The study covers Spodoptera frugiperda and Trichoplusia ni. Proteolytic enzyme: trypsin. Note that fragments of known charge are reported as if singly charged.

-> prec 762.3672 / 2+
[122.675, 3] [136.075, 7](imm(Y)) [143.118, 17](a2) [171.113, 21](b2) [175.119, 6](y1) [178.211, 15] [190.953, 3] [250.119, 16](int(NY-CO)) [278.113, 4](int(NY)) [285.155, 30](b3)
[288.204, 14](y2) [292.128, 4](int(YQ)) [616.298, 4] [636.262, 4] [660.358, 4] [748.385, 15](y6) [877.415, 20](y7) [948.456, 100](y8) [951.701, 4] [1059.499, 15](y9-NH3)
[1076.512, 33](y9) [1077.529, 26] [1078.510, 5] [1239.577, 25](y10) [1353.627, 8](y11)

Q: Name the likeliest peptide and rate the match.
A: AVNYQAENTNMLR
P(correct): 0.99

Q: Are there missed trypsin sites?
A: No missed cleavages.